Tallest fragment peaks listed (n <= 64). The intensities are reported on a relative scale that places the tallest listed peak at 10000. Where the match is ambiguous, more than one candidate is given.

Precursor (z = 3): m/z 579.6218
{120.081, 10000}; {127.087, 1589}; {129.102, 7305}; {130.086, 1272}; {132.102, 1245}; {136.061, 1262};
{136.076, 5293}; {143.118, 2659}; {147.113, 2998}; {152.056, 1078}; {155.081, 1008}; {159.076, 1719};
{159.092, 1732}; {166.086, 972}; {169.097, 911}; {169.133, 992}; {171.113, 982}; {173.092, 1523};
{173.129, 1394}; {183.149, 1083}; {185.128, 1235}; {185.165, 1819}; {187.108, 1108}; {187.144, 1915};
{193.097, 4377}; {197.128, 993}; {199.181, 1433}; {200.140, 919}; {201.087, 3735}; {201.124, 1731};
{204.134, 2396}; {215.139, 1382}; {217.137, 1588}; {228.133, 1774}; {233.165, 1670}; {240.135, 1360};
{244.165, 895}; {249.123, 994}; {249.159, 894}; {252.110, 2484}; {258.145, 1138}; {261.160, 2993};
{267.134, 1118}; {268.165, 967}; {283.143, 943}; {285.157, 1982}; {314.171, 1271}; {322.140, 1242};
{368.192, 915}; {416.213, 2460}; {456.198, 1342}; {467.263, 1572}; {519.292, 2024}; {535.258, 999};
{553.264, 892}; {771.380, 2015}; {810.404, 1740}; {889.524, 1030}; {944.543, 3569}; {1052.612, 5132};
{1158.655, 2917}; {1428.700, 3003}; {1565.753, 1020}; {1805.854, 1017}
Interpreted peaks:
- y1 +K, 147.113
- y2 +G, 204.134
- y4 +PD, 416.213
- y7 +AFH, 771.380
- b2 +(cam)-GH, 252.110
- b4 +FG, 456.198
- y1-H2O, 129.102
- y1-NH3, 130.086
- y2-NH3, 187.108
- y5-H2O, 535.258
- internal-SVA-H2O, 240.135
- internal-SVA, 258.145
- internal-GPI, 268.165
- imm. F, 120.081
Candidate: (cam)-GHFGPINSVAFHPDGK, 0.35; else GH(cam)FGPINSVAFHPDGK, 0.05; else another sequence or form, 0.60
These differ only in where the modification sits.
Neutral mass: 1735.844 Da

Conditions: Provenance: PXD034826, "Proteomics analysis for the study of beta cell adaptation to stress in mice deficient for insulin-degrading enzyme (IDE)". The sample analysed here came from Mus musculus. Experimental condition: strain: NOD; material: pancreatic islets. Proteins were digested with trypsin. The mass spectrometer was timsTOF. Where isotope peaks gave a fragment's charge, it was converted to its singly charged m/z.